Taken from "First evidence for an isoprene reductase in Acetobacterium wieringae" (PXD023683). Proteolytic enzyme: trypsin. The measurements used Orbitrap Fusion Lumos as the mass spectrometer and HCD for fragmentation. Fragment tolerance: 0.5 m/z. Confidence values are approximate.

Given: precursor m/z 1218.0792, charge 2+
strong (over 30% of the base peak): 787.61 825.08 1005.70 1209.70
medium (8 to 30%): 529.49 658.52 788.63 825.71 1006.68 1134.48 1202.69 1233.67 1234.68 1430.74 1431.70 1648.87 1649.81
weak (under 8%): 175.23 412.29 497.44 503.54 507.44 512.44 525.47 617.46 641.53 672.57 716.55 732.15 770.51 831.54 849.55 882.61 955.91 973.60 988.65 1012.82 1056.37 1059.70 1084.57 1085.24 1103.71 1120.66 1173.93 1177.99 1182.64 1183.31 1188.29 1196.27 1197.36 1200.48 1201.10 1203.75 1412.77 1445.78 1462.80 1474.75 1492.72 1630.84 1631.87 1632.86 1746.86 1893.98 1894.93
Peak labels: 175.23 is y1 +R | 529.49 is y4 +PTR | 658.52 is y5 +E | 1005.70 is y8 +AFE | 1120.66 is y9 +D | 1233.67 is y10 +L | 1462.80 is y12 +ND | 732.15 is y12 2+ | 825.08 is y14 2+ +GE | 882.61 is y15 2+ +D | 1012.82 is y17 2+ +IF | 1056.37 is y18 2+ +S | 1084.57 is y19 2+ +G | 1134.48 is y20 2+ +V | 1182.64 is y21 2+ +P | 412.29 is b5 | 525.47 is b6 +I | 672.57 is b7 +F | 973.60 is b10 +DGE | 1202.69 is b12 +ND | 1430.74 is b14 +LD | 512.44 is y4-NH3 | 641.53 is y5-NH3 | 988.65 is y8-NH3 | 1103.71 is y9-NH3 | 1445.78 is y12-NH3 | 1746.86 is y15-NH3 | 1893.98 is y16-NH3 | 507.44 is b6-H2O | 1412.77 is b14-H2O | 497.44 is a6 | 1059.70 is a11 | 787.61 is y6 or b8 | 1648.87 is y14 or b16 | 1006.68 is y8 M+1 | 1203.75 is b12 M+1 | 1234.68 is y10 M+1 | 1431.70 is b14 M+1 | 1894.93 is y16-NH3 M+1
Rank 1: APVGSIFDGENDLDAFEEPTRR [firm]
Theoretical neutral mass: 2434.1401 Da | Mass error: +1.5 ppm | Explained intensity: 61% | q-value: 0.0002 | Observed mass: 2434.144 Da | Order taken from the database: G9-E10, N11-D12, A15-E17, P19-R21